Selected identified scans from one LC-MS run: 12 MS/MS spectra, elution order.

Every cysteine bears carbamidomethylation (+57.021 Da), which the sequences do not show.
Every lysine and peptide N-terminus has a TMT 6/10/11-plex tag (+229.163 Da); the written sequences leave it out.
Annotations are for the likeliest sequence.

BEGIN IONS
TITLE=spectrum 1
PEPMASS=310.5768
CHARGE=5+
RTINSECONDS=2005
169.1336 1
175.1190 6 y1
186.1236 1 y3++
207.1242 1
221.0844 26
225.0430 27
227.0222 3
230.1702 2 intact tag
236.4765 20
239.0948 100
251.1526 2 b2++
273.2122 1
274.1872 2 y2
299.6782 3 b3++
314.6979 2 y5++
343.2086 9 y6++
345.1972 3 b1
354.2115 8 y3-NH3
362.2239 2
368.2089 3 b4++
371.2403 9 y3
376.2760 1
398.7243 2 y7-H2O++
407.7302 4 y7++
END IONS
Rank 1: DRPHEGTRPVR
Conf.: secure, 99%
Mods: only the fixed ones
Bond coverage: 9 of 10
Source protein: Coronin-1A (CORO1A, P31146)
Taxon: Homo sapiens
Precursor neutral mass: 1547.848 Da

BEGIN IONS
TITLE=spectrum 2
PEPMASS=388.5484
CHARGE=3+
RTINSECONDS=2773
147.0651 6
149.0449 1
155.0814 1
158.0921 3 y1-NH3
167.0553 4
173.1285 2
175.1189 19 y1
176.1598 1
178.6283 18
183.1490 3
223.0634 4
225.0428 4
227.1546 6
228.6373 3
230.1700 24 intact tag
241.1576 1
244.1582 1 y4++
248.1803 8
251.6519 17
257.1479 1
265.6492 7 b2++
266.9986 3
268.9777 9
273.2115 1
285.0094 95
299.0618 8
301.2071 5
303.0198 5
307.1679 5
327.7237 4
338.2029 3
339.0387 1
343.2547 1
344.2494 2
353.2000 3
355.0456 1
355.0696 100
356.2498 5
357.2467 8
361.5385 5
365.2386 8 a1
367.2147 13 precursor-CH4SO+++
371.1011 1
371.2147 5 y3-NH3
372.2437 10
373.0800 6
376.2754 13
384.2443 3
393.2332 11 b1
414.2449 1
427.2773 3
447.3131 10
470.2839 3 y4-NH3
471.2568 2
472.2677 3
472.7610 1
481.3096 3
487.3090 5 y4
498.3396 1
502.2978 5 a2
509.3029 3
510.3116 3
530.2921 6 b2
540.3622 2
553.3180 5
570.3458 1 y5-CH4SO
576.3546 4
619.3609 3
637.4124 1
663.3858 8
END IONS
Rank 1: YHM[Oxidation]VGRR
Conf.: probable, 90%
Mods: oxidation on M3
Bond coverage: 4 of 6
Source protein: Transforming growth factor-beta-induced protein ig-h3 (TGFBI, Q15582)
Taxon: Homo sapiens
Precursor neutral mass: 1162.623 Da

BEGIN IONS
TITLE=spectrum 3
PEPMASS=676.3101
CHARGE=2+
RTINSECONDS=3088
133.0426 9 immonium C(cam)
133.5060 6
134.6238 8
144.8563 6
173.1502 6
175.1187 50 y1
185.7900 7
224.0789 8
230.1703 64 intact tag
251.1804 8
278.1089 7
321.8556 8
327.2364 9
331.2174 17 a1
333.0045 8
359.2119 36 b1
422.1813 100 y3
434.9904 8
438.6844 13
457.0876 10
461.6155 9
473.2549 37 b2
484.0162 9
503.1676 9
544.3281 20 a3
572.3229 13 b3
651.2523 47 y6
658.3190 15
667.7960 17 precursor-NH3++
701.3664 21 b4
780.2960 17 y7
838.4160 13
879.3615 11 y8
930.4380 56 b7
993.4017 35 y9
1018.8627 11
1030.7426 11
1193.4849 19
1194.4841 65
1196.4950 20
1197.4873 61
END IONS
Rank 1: ENVEGGDCSR
Conf.: secure, 99%
Mods: only the fixed ones
Bond coverage: 6 of 9
Source protein: Laminin subunit alpha-2 (LAMA2, P24043)
Taxon: Homo sapiens
Precursor neutral mass: 1350.606 Da

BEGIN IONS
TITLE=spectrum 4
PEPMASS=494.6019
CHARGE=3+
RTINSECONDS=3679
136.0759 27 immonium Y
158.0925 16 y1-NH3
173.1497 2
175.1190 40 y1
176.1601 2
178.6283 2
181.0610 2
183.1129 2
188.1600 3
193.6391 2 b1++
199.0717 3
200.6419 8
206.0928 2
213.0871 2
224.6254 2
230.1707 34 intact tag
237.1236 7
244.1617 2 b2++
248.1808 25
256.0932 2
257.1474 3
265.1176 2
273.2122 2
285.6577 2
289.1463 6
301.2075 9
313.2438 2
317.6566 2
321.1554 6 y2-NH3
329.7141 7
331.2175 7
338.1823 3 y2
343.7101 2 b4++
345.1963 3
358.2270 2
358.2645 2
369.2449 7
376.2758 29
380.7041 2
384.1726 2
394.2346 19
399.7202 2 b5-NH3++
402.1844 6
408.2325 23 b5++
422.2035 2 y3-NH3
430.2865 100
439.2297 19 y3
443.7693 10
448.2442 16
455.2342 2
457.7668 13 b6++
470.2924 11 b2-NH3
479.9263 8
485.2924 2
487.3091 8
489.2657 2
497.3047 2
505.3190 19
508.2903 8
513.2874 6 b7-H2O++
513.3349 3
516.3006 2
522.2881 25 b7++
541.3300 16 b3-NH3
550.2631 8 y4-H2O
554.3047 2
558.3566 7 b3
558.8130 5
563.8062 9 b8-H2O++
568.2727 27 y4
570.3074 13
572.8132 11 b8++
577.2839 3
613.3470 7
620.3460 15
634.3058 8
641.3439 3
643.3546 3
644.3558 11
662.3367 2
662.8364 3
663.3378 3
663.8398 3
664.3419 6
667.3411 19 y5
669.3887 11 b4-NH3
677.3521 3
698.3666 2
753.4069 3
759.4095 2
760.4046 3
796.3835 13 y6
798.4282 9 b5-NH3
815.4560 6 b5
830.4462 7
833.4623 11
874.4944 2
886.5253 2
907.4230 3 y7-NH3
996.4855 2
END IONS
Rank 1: RTAQEVETYR
Conf.: secure, 99%
Mods: only the fixed ones
Bond coverage: 9 of 9
Source protein: Probable ATP-dependent RNA helicase DDX5 (DDX5, P17844)
Taxon: Homo sapiens
Precursor neutral mass: 1480.784 Da

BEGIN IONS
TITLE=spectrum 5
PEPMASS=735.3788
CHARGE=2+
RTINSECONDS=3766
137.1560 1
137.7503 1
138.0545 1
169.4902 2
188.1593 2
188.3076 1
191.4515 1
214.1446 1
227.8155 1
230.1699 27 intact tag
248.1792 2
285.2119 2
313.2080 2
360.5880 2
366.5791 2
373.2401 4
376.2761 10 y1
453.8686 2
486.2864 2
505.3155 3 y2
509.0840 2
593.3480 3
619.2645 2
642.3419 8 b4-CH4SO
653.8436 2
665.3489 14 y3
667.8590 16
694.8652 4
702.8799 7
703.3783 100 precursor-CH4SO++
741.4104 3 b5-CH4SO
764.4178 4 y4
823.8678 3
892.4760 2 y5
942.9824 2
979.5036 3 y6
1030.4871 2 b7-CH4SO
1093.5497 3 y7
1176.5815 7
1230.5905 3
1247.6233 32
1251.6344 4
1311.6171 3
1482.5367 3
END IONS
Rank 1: M[Oxidation]NSQVCEK
Conf.: probable, 90%
Mods: oxidation on M1
Bond coverage: 7 of 7
Source protein: Bactericidal permeability-increasing protein (BPI, P17213)
Taxon: Homo sapiens
Precursor neutral mass: 1468.743 Da

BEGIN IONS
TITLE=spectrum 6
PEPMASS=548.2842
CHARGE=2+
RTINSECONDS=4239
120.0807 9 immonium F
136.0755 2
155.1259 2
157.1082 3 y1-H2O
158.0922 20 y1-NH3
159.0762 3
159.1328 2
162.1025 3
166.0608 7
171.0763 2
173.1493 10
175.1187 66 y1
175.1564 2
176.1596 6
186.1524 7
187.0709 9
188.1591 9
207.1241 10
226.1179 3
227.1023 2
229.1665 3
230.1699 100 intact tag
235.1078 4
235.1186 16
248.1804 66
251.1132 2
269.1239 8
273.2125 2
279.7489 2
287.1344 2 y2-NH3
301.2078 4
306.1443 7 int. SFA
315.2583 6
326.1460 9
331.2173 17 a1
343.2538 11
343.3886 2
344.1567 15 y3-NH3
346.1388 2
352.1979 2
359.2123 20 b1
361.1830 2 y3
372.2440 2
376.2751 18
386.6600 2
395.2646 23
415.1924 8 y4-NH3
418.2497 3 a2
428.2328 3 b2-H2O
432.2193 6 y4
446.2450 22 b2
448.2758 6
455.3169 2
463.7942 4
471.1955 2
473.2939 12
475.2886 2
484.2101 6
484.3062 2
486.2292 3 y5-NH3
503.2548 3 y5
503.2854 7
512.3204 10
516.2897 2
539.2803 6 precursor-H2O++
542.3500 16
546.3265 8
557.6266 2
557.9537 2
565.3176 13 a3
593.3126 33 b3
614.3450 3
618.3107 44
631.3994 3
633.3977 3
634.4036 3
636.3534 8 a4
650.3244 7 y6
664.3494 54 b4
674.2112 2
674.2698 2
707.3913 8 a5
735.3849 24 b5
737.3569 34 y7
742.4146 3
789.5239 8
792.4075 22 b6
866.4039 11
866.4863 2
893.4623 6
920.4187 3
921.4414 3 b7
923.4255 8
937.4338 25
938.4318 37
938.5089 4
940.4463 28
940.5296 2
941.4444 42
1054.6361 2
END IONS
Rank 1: ESFAAGER
Conf.: secure, 99%
Mods: only the fixed ones
Bond coverage: 7 of 7
Source protein: O-phosphoseryl-tRNA(Sec) selenium transferase (SEPSECS, Q9HD40)
Taxon: Homo sapiens
Precursor neutral mass: 1094.554 Da

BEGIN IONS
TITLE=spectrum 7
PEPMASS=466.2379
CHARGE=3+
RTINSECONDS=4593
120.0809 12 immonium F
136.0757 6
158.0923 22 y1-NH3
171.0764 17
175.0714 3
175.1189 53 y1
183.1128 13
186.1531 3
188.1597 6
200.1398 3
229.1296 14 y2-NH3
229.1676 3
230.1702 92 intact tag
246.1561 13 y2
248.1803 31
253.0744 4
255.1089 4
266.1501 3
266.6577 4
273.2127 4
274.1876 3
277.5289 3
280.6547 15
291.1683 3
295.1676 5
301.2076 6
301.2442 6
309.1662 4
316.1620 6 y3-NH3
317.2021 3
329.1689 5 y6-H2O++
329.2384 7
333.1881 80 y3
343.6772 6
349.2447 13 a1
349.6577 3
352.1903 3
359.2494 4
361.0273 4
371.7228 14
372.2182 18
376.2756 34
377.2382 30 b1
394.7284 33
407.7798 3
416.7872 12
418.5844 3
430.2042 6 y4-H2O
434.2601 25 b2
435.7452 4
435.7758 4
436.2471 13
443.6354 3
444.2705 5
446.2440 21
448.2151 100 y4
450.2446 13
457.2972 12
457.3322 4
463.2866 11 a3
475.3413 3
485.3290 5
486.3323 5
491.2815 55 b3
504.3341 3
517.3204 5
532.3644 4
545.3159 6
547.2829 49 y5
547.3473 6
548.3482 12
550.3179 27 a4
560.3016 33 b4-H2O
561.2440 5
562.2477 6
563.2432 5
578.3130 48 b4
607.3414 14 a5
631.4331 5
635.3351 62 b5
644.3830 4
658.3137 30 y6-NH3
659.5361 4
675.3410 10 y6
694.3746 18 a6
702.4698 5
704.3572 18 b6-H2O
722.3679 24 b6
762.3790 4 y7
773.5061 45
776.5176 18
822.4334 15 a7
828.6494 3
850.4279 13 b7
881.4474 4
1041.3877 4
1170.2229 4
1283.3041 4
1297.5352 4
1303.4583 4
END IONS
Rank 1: FGGSGSQVDSAR
Conf.: secure, 99%
Mods: only the fixed ones
Bond coverage: 11 of 11
Source protein: 26S proteasome non-ATPase regulatory subunit 2 (PSMD2, Q13200)
Taxon: Homo sapiens
Precursor neutral mass: 1395.692 Da

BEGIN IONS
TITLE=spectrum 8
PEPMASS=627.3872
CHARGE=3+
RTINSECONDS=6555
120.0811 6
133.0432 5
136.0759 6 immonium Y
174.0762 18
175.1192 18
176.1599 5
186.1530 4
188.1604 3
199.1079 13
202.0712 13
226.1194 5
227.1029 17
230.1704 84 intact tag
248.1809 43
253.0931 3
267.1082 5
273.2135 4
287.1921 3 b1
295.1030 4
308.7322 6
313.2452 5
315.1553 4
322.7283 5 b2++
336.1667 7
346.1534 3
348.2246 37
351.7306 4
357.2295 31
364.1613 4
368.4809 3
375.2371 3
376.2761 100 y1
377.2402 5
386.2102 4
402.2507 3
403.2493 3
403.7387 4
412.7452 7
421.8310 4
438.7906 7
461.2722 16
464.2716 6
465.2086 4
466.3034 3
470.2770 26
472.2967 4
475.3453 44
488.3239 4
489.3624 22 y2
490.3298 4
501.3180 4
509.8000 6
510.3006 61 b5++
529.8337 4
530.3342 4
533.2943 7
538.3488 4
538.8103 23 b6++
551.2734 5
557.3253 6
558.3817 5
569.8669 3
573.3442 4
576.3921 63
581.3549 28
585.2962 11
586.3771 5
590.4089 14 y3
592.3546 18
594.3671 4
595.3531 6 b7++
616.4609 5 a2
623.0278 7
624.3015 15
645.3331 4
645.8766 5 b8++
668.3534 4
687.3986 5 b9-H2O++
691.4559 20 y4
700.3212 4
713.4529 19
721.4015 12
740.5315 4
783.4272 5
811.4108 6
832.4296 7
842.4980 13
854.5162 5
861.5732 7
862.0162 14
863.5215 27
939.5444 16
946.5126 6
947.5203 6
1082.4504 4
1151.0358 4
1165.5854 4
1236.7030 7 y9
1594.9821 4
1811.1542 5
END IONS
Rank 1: GKPYDGITTIK
Conf.: secure, 99%
Mods: only the fixed ones
Bond coverage: 8 of 10
Source protein: Nuclear receptor corepressor 1 (NCOR1, O75376)
Taxon: Homo sapiens
Precursor neutral mass: 1879.140 Da

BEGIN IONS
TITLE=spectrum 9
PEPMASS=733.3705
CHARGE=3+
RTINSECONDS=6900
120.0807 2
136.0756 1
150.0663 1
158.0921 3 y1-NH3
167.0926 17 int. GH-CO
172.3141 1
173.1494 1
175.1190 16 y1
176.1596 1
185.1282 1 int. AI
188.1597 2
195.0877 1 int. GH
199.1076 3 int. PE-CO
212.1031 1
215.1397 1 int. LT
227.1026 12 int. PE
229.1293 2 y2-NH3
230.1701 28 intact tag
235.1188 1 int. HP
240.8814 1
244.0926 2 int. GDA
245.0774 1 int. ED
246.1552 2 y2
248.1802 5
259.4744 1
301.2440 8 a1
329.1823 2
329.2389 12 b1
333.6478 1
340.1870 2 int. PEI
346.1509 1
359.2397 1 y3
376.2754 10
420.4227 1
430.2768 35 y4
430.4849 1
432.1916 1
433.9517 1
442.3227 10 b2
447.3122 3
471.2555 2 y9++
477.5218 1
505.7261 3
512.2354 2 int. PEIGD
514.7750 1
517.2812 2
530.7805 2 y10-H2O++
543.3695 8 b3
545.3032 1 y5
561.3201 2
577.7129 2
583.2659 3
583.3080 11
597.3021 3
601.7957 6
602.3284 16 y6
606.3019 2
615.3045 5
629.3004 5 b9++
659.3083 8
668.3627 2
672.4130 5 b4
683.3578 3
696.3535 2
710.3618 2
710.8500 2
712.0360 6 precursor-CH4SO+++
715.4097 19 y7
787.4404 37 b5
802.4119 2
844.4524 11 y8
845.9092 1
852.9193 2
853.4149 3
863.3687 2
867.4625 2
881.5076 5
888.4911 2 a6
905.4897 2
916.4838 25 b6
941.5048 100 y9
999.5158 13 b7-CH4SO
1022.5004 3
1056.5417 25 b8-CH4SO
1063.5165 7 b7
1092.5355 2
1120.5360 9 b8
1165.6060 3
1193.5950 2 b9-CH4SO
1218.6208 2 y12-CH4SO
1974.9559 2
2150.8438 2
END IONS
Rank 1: VLTEDEM[Oxidation]GHPEIGDAIAR
Conf.: secure, 99%
Mods: oxidation on M7
Bond coverage: 17 of 17
Source protein: Farnesyl pyrophosphate synthase (FDPS, P14324)
Taxon: Homo sapiens
Precursor neutral mass: 2197.090 Da

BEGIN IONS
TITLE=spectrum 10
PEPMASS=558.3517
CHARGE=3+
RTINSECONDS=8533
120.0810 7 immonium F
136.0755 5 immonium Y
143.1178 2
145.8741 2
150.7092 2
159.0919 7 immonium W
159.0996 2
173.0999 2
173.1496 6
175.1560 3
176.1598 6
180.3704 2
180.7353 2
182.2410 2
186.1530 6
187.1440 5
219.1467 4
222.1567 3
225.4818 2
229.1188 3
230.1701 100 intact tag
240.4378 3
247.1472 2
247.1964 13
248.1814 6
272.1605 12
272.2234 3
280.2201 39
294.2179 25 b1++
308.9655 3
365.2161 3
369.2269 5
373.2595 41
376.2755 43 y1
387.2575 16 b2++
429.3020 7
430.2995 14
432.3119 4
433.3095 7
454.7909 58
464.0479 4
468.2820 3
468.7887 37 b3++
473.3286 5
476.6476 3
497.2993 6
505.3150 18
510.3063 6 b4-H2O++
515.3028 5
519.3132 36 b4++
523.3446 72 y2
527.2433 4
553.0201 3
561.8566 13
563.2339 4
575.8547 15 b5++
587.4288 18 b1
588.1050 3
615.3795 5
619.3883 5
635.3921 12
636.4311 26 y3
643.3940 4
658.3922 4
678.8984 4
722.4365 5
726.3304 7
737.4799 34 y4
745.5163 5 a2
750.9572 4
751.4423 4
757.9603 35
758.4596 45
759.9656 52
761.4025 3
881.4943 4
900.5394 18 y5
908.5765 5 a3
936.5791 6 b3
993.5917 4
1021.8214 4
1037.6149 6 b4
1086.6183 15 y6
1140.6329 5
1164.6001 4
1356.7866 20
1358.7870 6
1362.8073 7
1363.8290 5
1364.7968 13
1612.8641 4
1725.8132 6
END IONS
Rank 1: KWYTIFK
Conf.: secure, 99%
Mods: only the fixed ones
Bond coverage: 6 of 6
Source protein: Ubiquitin-like protein 5 (UBL5, Q9BZL1)
Taxon: Homo sapiens
Precursor neutral mass: 1672.033 Da

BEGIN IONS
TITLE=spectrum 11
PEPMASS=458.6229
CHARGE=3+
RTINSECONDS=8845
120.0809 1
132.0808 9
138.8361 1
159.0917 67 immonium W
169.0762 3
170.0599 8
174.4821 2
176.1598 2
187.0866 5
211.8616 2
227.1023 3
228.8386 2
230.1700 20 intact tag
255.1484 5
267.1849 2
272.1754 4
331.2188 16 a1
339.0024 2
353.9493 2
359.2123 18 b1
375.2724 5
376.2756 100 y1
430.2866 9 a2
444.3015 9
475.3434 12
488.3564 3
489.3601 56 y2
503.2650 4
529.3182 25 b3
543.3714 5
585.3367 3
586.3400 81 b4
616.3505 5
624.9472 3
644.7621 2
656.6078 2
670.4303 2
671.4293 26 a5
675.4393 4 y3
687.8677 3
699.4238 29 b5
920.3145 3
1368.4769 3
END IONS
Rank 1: EVAGLWIK
Conf.: secure, 99%
Mods: only the fixed ones
Bond coverage: 6 of 7
Source protein: Ganglioside GM2 activator (GM2A, P17900)
Taxon: Homo sapiens
Precursor neutral mass: 1372.847 Da

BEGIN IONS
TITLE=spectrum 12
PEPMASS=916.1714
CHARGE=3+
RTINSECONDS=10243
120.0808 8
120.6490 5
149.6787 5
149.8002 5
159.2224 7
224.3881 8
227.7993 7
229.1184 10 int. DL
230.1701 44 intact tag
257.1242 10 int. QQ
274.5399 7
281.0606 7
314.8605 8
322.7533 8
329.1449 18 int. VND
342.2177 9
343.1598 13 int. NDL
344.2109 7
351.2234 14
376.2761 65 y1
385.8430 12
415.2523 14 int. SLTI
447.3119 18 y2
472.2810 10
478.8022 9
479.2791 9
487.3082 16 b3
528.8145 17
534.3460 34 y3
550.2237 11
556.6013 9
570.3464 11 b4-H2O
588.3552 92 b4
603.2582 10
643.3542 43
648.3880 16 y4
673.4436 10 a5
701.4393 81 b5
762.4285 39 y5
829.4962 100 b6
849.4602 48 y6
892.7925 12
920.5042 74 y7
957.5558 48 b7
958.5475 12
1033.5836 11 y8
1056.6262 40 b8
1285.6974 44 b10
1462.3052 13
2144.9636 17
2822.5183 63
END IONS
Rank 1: GSLTIQQVNDLLDSIASNNSAK
Conf.: secure, 99%
Mods: only the fixed ones
Bond coverage: 15 of 21
Source protein: DNA ligase 4 (LIG4, P49917)
Taxon: Homo sapiens
Precursor neutral mass: 2745.492 Da

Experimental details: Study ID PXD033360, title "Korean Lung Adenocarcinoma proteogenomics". This one is from Homo sapiens. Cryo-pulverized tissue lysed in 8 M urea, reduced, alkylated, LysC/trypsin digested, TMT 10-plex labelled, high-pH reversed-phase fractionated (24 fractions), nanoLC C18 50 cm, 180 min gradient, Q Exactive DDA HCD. Recorded for this sample: material: lung tissue; clinical group: never-smoker lung adenocarcinoma without EGFR or ALK alteration; extract: tryptic peptides, high-pH reversed-phase fraction, global proteome; fraction: 12. The digest was prepared with trypsin. MS2 spectra: HCD, acquired on Q Exactive.